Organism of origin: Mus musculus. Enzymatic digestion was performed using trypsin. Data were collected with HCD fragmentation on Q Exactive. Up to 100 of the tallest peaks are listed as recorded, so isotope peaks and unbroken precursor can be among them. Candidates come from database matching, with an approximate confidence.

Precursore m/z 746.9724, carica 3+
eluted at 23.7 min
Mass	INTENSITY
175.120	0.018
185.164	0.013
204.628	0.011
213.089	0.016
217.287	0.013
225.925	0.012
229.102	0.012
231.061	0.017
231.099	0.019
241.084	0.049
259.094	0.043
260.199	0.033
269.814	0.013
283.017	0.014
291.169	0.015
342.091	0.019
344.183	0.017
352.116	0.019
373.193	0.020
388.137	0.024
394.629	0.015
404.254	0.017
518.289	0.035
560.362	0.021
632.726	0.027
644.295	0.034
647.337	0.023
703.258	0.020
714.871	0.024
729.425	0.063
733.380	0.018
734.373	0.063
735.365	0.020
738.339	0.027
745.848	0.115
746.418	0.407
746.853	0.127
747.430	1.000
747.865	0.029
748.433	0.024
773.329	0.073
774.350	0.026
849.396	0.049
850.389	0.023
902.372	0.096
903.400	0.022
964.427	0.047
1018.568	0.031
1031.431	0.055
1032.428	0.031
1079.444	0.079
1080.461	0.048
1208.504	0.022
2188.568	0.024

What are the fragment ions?
902.372 [b8], 1079.444 [y9], 773.329 [b7], 734.373 [y6], 1031.431 [b9], 849.396 [y7], 964.427 [y8], 518.289 [y4], 644.295 [b6], 260.199 [y2], 1032.428 [b9 13C], 388.137 [int(EEE)], 647.337 [y5], 1208.504 [y10]

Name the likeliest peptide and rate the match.
#1 KGAEEEEEEEDDDSEEEIK	99%

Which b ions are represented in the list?
b6, b7, b8 and b9.

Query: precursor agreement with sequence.
Compared with the calculated m/z (746.9679), the error amounts to +6.0 ppm.

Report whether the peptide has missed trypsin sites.
1: after K1.

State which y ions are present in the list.
y2, y4, y5, y6, y7, y8, y9 and y10.